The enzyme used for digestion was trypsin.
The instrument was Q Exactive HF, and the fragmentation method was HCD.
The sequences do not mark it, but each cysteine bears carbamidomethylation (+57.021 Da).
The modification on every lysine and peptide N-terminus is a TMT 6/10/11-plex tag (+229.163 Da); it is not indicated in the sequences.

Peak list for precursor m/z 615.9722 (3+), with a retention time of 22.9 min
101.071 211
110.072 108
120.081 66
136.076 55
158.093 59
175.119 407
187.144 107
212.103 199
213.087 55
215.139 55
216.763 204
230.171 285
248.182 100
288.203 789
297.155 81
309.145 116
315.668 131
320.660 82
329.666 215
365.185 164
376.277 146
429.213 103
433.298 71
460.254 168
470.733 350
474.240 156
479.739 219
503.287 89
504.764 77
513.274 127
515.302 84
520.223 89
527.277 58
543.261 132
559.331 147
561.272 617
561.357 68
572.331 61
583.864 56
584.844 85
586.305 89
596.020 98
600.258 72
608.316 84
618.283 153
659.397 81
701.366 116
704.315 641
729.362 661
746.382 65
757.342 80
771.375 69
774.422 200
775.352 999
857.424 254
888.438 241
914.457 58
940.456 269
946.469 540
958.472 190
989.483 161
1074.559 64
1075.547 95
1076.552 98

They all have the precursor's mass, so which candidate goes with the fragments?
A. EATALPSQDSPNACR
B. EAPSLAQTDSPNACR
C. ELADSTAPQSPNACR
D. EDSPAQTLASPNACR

D, namely EDSPAQTLASPNACR. Number of matched b and y ions: 4 for A, 4 for B, 4 for C and 11 for D.

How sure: confident
Explained peaks: 175.119 -> y1 | 309.145 -> y5^2 | 704.315 -> y6 | 775.352 -> y7 | 888.438 -> y8 | 989.483 -> y9 | 429.213 -> y12^3 | 474.240 -> b2 | 561.272 -> b3 | 729.362 -> b5 | 857.424 -> b6 | 958.472 -> b7 | 158.093 -> y1-NH3 | 600.258 -> y5-NH3 | 757.342 -> y7-H2O | 543.261 -> b3-H2O | 940.456 -> b7-H2O | 701.366 -> a5 | 187.144 -> int TL-CO | 212.103 -> int PN | 215.139 -> int TL | 297.155 -> int PAQ | 101.071 -> imm(Q) | 230.171 -> cleaved tag